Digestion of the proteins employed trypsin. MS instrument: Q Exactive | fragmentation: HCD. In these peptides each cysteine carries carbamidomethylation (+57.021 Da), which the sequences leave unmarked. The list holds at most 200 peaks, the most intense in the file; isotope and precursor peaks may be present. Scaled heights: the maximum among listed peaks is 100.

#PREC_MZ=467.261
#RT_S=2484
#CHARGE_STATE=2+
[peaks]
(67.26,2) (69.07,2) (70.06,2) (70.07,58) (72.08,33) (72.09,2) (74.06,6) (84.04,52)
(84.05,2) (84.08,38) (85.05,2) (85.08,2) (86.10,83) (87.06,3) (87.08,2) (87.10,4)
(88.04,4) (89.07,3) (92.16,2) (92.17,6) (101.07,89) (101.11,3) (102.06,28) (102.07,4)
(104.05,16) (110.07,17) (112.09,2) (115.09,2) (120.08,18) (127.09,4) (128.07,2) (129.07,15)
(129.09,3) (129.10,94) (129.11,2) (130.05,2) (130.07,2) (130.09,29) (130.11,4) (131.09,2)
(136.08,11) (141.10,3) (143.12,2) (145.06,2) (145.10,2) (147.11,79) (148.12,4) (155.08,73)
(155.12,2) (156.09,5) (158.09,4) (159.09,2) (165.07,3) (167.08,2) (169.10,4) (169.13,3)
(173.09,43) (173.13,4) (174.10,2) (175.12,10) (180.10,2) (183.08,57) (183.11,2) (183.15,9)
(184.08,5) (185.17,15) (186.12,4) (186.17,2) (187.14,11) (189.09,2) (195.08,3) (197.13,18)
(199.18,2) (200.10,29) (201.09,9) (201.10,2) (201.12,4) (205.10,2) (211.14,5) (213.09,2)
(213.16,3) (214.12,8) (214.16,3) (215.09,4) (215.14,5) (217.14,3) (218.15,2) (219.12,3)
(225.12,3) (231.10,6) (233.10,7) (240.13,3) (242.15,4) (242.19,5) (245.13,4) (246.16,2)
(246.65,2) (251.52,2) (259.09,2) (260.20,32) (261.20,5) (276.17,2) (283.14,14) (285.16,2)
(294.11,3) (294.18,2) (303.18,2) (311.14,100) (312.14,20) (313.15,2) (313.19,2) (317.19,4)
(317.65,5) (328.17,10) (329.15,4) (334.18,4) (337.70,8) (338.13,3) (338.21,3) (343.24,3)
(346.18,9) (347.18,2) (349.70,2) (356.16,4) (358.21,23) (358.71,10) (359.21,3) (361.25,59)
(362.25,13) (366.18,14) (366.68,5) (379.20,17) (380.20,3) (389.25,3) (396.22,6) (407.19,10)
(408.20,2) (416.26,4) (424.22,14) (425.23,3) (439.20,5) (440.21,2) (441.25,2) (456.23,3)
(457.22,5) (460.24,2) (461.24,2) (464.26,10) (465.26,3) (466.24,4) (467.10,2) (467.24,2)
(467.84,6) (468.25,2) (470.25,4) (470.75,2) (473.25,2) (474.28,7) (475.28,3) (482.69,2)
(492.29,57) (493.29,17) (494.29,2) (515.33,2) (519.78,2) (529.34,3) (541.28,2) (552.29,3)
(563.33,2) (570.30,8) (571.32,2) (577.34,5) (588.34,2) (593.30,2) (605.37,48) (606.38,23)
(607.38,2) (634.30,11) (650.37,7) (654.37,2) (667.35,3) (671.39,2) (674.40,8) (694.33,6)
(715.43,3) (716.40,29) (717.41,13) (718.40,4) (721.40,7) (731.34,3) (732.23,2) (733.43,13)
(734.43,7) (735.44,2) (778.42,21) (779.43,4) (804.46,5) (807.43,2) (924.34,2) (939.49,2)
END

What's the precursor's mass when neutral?
Using (m/z − 1.00728) × 2, the mass is 932.507 Da.

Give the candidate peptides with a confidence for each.
EAQLMTLK (confidence 99%)

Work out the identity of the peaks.
147.11	y1 +K
260.20	y2 +L
361.25	y3 +T
492.29	y4 +M
246.65	y4++
605.37	y5 +L
733.43	y6 +Q
804.46	y7 +A
201.09	b2 +EA
329.15	b3 +Q
129.10	y1-H2O
130.09	y1-NH3
242.19	y2-H2O
343.24	y3-H2O
474.28	y4-H2O
588.34	y5-NH3
294.18	y5-H2O++
716.40	y6-NH3
358.21	y6-H2O++
183.08	b2-H2O
311.14	b3-H2O
424.22	b4-H2O
102.06	a1
173.09	a2
187.14	int. TL-CO
197.13	int. TL-H2O
200.10	int. AQ
205.10	int. MT-CO
214.16	int. QL-CO
215.09	int. MT-H2O
215.14	int. TL
217.14	int. LM-CO
233.10	int. MT
242.15	int. QL
245.13	int. LM
313.19	int. AQL
328.17	int. LMT-H2O
346.18	int. LMT
74.06	immonium T
84.04	immonium E-H2O
84.08	immonium K-NH3
86.10	immonium L/I
101.07	immonium Q
101.11	immonium K
104.05	immonium M
85.05	immonium E-H2O isotope
85.08	immonium K-NH3 isotope
87.10	immonium L/I isotope
102.07	immonium Q isotope
131.09	y1-NH3 isotope
148.12	y1 isotope
174.10	a2 isotope
184.08	b2-H2O isotope
201.10	int. AQ isotope
261.20	y2 isotope
312.14	b3-H2O isotope
347.18	int. LMT isotope
358.71	y6-H2O++ isotope
362.25	y3 isotope
425.23	b4-H2O isotope
475.28	y4-H2O isotope
493.29	y4 isotope
494.29	y4 2nd isotope
606.38	y5 isotope
607.38	y5 2nd isotope
717.41	y6-NH3 isotope
734.43	y6 isotope
735.44	y6 2nd isotope
Probable co-eluting peptide: EEPLFAAR/2 at m/z 466.75, with y1 175.12, y2 246.16, b2 259.09, y3 317.19, y4 464.26, y5 577.34, y6 674.40